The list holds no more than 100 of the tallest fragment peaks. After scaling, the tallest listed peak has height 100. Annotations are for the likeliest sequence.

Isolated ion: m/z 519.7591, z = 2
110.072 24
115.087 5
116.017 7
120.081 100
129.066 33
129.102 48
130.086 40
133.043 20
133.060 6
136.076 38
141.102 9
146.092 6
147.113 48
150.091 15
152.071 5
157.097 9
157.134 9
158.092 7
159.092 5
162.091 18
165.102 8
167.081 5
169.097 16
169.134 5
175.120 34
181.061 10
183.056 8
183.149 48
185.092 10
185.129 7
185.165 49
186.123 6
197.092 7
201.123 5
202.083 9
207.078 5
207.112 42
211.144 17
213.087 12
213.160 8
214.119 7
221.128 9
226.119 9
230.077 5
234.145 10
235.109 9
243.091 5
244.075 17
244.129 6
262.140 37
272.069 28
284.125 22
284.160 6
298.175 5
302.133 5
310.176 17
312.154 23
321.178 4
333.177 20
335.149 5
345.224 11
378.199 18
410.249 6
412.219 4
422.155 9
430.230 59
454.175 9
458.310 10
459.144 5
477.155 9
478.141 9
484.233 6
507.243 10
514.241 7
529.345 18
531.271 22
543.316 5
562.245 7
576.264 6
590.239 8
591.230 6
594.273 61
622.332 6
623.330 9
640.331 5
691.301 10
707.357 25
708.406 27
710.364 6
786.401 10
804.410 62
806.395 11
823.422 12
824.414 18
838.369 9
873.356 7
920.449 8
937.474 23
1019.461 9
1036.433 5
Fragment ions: y_1 = 147.113, y_2 = 234.145, y_3 = 321.178, y_4 = 378.199, y_5 = 507.243, y_6 = 594.273, y_7 = 707.357, y_8 = 804.410, b_2 = 235.109, y_1-H2O = 129.102, y_1-NH3 = 130.086, y_6-H2O = 576.264, y_8-H2O = 786.401, a_2 = 207.112, SPL internal = 298.175, immonium F = 120.081
Rank 1: FSPLSEGSSK - 99%
Elemental formula: C45H71N11O17
Precursor error: +0.7 ppm
Share of listed intensity explained: 32%
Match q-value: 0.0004
Protein match: SFRICE_007237 (SFRICE_007237, A0A2H1W565)
Species: Spodoptera frugiperda
Order taken from the database: F1-S2

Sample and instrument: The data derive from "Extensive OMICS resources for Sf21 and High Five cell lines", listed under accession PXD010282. The study covers Spodoptera frugiperda and Trichoplusia ni. Experimental condition: strain: Sf21; material: cells; extract: tryptic peptides, high pH reversed-phase prefractionated; method: MaxQuant Andromeda peak list, HCD FTMS. For digestion, trypsin was used. Fragments with a clear isotope pattern were recalculated as singly charged ions.